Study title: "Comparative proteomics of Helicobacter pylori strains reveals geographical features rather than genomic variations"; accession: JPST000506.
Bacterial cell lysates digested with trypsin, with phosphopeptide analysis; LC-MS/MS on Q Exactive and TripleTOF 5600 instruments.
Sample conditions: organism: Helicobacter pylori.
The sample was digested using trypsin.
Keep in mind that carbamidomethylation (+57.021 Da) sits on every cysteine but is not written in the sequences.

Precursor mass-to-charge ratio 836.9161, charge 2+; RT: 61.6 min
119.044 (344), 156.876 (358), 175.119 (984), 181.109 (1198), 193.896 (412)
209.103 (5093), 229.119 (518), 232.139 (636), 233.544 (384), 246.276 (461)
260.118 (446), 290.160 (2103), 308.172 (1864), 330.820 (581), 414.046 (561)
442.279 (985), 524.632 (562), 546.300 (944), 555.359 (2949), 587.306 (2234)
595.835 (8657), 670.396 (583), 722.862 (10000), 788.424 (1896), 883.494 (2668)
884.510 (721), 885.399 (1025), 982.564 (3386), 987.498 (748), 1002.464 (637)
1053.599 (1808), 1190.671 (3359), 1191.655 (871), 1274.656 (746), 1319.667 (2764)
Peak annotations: 175.12 [y(1)]; 232.14 [y(2)]; 546.30 [y(5)]; 788.42 [y(7)]; 587.31 [y(10)++]; 722.86 [y(13)++]; 229.12 [b(2)]; 885.40 [b(8)]
Hits:
  IDVGDRNDEISQVGR - 0.90
Modified residues: none | Monoisotopic mass: 1671.8176 Da | Share of listed intensity explained: 29% | Backbone bonds with an ion: 6 of 14 | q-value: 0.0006 | Measured neutral mass: 1671.818 Da